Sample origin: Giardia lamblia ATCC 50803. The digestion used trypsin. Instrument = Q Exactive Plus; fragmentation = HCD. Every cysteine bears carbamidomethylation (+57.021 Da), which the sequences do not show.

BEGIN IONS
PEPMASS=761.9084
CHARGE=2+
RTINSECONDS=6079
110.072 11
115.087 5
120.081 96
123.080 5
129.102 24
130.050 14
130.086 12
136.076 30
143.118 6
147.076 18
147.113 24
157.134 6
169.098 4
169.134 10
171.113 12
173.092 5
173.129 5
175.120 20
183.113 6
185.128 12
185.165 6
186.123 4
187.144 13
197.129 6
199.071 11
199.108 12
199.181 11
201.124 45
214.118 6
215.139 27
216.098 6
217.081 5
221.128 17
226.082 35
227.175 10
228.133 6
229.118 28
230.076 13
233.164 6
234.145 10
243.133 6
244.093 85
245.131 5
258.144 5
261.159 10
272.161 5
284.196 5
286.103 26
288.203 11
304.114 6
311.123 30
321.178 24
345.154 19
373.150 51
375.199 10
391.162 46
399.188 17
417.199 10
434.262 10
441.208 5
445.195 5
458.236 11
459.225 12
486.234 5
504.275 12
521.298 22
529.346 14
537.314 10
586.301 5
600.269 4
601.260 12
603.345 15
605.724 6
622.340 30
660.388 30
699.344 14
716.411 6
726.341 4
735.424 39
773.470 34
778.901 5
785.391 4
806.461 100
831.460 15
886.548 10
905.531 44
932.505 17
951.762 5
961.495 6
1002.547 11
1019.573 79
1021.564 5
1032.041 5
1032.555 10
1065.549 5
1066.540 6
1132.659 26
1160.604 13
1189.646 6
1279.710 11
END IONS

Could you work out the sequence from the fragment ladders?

Neutral precursor mass: 1521.802 Da, from m/z 761.9084 at charge 2+.

The y-ion series, read from the C-terminus, with a start of 19.018 (water plus a proton):
y1 147.113: +128.095 = K
y2 234.145: +87.032 = S
y3 321.178: +87.033 = S
y4 434.262: +113.084 = L/I
y5 521.298: +87.036 = S
y6 622.340: +101.042 = T
y7 735.424: +113.084 = L/I
y8 806.461: +71.037 = A
y9 905.531: +99.070 = V
y10 1019.573: +114.042 = N
y11 1132.659: +113.086 = L/I
Last y ion to whole peptide (MH+): 390.15 = an unresolved gap

b ions read from the N-terminal end; the starting point is a proton (1.007):
b2 244.093: +243.086 = a gap consistent with D + Q, or E + N, or G + W
b3 391.162: +147.069 = F

What the steps support is [243.086]FLNVALTSLSSK; they leave the rest open. L = Leu or Ile.

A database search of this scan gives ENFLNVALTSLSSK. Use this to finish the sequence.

243.086: EN, 243.086 by calculation
Its calculated mass is 1521.804 Da, and the precursor gives 1521.802.

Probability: 99%
Peak annotations:
120.08  immonium F
129.10  y1-H2O
130.09  y1-NH3
143.12  int(VA-CO)
147.11  y1
157.13  int(AL-CO)
171.11  int(VA)
173.13  int(SL-CO)
183.11  int(SL-H2O)
185.13  int(AL)
186.12  int(NV-CO)
187.14  int(LT-CO)
197.13  int(LT-H2O)
201.12  int(SL)
214.12  int(NV)
215.14  int(LT)
216.10  a2
226.08  b2-H2O
228.13  int(LN)
233.16  int(FL-CO)
234.15  y2
244.09  b2
261.16  int(FL)
284.20  int(VAL)
321.18  y3
373.15  b3-H2O
375.20  int(NFL)
391.16  b3
434.26  y4
486.23  b4-H2O
521.30  y5
601.26  b5-NH3
622.34  y6
699.34  b6-H2O
735.42  y7
806.46  y8
905.53  y9
1002.55  y10-NH3
1019.57  y10
1132.66  y11